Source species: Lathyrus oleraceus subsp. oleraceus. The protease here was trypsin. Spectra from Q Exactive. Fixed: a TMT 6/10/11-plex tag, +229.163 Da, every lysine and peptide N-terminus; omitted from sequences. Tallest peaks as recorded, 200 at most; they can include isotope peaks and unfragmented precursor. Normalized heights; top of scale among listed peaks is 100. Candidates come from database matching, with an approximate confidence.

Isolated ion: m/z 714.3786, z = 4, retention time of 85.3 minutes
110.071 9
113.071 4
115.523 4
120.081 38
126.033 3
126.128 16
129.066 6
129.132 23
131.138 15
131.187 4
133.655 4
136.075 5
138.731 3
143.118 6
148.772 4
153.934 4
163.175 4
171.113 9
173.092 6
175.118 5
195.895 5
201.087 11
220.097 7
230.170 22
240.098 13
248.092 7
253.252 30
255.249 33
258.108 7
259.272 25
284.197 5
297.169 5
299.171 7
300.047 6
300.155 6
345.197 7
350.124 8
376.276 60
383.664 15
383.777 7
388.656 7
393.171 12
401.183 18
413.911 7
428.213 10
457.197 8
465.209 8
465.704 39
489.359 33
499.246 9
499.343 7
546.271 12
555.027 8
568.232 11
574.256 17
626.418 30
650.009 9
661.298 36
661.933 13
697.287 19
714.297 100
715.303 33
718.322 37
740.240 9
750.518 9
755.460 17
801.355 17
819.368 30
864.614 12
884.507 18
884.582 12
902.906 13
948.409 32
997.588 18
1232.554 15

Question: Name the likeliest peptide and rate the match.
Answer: DSNDGTEQALVAELNALEEHLK
Assignment confidence: firm

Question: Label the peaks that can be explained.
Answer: Imm-H at 110.07, tag reporter at 126.13, tag reporter at 129.13, tag reporter at 131.14, tag ion at 230.17, internal-ALV at 284.20, internal-LNA at 299.17, internal-VAE at 300.16, b_1 at 345.20, y_1 at 376.28, internal-AELN at 428.21, y_2 at 489.36, b_3 at 546.27, y_3 at 626.42, b_4 at 661.30, b_5 at 718.32, y_4 at 755.46, b_6-H2O at 801.36, b_6 at 819.37, y_5 at 884.51, b_7 at 948.41, y_6 at 997.59

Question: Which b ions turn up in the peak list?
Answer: b1, b3, b4, b5, b6 and b7.

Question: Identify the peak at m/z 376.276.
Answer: The ion y_1 accounts for m/z 376.276: the last residue (K), charge 1+.